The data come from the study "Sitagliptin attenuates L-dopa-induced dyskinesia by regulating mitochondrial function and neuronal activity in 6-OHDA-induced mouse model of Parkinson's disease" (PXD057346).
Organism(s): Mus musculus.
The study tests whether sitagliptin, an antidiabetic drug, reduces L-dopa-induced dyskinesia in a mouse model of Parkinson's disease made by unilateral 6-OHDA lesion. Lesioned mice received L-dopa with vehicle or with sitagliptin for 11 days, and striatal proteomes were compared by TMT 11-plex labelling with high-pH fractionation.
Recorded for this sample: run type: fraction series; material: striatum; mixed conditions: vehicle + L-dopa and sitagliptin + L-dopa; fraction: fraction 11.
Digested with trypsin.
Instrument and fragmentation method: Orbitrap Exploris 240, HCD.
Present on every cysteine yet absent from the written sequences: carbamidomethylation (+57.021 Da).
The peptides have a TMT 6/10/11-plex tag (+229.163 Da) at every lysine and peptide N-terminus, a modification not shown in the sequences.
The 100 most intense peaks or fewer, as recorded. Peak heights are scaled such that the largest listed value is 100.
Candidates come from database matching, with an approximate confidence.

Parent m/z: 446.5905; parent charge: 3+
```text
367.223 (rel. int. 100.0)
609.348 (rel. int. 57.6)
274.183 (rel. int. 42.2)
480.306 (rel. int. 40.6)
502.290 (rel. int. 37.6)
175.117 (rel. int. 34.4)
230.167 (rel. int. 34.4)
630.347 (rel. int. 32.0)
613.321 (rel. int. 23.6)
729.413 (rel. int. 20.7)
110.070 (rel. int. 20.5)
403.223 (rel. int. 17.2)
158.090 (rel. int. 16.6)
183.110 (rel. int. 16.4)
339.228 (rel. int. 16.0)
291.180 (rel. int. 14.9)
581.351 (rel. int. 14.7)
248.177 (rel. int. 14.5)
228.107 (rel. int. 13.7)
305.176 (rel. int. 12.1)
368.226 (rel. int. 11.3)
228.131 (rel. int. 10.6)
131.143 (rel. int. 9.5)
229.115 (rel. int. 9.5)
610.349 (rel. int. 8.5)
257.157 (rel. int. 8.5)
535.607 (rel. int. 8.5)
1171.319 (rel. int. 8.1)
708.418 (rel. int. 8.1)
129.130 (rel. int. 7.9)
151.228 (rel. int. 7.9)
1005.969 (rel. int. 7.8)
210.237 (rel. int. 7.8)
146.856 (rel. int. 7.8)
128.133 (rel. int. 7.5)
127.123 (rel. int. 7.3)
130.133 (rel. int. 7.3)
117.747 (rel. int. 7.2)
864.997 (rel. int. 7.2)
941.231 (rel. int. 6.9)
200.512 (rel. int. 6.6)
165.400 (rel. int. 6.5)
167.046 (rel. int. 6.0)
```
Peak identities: 175.12 = y1 | 274.18 = y2 | 403.22 = y3 | 502.29 = y4 | 630.35 = y5 | 729.41 = y6 | 367.22 = b1 | 480.31 = b2 | 609.35 = b3 | 305.18 = b3 2+ | 708.42 = b4 | 158.09 = y1-NH3 | 257.16 = y2-NH3 | 613.32 = y5-NH3 | 339.23 = a1 | 581.35 = a3 | 228.13 = int VQ | 229.12 = int EV | 110.07 = H immonium | 230.17 = whole tag | 127.12 = reporter | 128.13 = reporter | 129.13 = reporter | 130.13 = reporter | 131.14 = reporter | 368.23 = b1 isotope | 610.35 = b3 isotope
Candidates, best first: {"HLEVQVEVR": "high"}
Modified residues: only the fixed ones | Elemental formula: C56[13C]4H101N16[15N]O17 | Monoisotopic mass: 1336.7666 Da | Mass error: -12.6 ppm | Intensity explained: 81% | Organism: Mus musculus